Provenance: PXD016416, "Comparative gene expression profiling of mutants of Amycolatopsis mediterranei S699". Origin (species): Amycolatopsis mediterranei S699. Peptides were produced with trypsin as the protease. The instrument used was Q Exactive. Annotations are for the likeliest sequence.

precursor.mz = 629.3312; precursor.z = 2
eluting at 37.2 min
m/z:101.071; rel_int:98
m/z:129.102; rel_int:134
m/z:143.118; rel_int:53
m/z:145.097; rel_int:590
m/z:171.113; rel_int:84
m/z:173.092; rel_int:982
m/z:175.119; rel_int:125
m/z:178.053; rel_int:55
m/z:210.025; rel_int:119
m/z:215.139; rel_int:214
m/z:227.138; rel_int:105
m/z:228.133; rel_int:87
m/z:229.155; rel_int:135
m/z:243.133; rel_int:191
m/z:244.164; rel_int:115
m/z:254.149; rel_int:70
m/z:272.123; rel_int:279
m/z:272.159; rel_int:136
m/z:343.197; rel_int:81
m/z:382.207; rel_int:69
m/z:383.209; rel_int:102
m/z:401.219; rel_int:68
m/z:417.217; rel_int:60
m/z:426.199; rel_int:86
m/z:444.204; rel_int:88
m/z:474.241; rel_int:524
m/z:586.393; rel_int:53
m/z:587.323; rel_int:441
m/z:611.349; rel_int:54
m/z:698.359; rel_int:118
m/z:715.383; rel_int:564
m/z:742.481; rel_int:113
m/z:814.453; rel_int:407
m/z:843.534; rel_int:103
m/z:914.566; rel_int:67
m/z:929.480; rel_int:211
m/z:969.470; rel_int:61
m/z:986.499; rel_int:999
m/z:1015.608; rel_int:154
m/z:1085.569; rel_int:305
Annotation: {"immonium Q": 101.071, "internal AV-CO": 143.118, "a2": 145.097, "internal AV": 171.113, "b2": 173.092, "y1": 175.119, "internal VQ": 228.133, "a3": 244.164, "b3-H2O": 254.149, "internal VGD": 272.123, "b3": 272.159, "y3": 417.217, "b5-H2O": 426.199, "b5": 444.204, "y4": 474.241, "y5": 587.323, "y6-NH3": 698.359, "y6": 715.383, "y7": 814.453, "y8": 929.480, "y9-NH3": 969.470, "y9": 986.499, "y10": 1085.569}
Sequences that fit:
#1 TAVGDVQLGNQR 99%
Mods: none; Matched intensity: 78%; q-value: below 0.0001; Residues whose order the peaks leave open: T1-A2, N10-Q11
Probable second peptide in the scan: IETATGVTLKPK, charge 2, m/z 629.37; its peaks: b2 243.133, y5 586.393, y7 742.481, y9 914.566, y10 1015.608